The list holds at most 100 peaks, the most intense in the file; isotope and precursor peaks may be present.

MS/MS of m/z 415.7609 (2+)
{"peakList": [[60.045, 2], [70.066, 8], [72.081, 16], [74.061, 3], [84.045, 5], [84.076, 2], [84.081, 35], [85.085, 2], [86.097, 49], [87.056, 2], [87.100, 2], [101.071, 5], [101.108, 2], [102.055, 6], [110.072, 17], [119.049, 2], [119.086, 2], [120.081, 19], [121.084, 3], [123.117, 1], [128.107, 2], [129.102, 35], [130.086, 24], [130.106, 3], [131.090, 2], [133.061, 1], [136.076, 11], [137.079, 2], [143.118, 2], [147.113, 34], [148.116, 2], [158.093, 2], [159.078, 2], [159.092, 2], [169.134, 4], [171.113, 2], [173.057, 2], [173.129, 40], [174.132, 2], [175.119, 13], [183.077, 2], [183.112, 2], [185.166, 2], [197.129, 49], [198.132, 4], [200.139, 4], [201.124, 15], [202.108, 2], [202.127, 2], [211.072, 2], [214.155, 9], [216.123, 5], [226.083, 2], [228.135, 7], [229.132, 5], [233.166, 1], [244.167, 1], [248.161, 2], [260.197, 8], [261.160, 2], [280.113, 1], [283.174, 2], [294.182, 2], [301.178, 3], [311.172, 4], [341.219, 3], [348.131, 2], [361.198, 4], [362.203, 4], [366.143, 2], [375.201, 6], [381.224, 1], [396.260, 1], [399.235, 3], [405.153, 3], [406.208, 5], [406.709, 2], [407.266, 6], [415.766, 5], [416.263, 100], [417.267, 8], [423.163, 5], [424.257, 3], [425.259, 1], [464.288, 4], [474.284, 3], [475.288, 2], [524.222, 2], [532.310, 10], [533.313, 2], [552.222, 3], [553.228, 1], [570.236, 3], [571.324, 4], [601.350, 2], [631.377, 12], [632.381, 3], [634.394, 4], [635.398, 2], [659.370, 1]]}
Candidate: [+26.0157]-VAVKM[+15.9949]LK - 0.75 or something unlisted - 0.25
Peaks accounted for: y1 at 147.113 | y2 at 260.197 | y5 at 634.394 | b2 at 197.129 | b5 at 571.324 | y1-H2O at 129.102 | y1-NH3 at 130.086 | b4-NH3 at 407.266 | a2 at 169.134 | p²⁺ at 415.766 | imm. V at 72.081 | imm. K-NH3 at 84.081 | imm. L/I at 86.097 | imm. K at 101.108 | imm. K-NH3 isotope at 85.085 | imm. L/I isotope at 87.100 | y1-H2O isotope at 130.106 | y1-NH3 isotope at 131.090 | y1 isotope at 148.116 | b2 isotope at 198.132 | y5 isotope at 635.398

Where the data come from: organism=Homo sapiens. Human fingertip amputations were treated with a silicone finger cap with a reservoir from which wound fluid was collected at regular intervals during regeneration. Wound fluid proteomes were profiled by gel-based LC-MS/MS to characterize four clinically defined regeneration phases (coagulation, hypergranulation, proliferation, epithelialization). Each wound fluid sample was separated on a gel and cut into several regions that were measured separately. Sample conditions: material: wound fluid; clinical group: fingertip amputation wound; treatment: silicone finger cap. Peptides were generated by digestion with trypsin. The instrument used was Q Exactive HF.